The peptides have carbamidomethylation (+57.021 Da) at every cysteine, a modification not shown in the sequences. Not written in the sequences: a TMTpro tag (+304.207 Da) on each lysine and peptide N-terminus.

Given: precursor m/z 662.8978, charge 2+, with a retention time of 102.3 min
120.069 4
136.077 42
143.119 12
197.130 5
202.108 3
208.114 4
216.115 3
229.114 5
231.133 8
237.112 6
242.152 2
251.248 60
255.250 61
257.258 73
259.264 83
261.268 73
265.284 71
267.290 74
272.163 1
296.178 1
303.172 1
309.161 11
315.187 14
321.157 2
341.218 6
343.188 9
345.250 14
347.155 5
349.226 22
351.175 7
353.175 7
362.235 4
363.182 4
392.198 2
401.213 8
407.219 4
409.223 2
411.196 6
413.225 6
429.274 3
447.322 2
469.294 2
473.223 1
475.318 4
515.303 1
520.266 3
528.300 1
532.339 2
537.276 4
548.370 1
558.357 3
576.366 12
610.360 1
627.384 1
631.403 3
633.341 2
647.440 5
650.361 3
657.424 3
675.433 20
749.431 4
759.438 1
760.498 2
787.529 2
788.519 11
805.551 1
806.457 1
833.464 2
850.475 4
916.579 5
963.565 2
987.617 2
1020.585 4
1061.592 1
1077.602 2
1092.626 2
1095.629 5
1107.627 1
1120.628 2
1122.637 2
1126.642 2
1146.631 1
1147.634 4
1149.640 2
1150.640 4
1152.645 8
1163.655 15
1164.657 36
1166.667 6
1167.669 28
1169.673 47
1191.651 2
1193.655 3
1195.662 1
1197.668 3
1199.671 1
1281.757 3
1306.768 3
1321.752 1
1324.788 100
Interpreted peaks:
y3	409.223
y4	537.276
y5	650.361
y6	749.431
y7	850.475
y8	963.565
b1	362.235
b2	475.318
b3	576.366
b4	675.433
b5	788.519
b6	916.579
b7	987.617
y2-NH3	321.157
y3-NH3	392.198
y5-NH3	633.341
b3-H2O	558.357
b4-H2O	657.424
a2	447.322
a3	548.370
a4	647.440
prec	1324.788
imm Y	136.077
Top hit: GLTVLQAYR (fairly high)
Modified residues: only the fixed ones; Error: -1.9 ppm; Backbone bonds with an ion: 7 of 8; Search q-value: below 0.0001; Observed mass: 1323.781 Da

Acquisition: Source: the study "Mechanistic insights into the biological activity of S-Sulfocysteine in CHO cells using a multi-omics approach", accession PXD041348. organism=Cricetulus griseus. Experimental condition: run type: fraction series; strain: CHO-K1 GS; material: cells; extract: tryptic peptides, high pH reversed-phase fraction; fraction: fraction 4. Proteolysis was carried out with trypsin. Instrument: timsTOF Pro.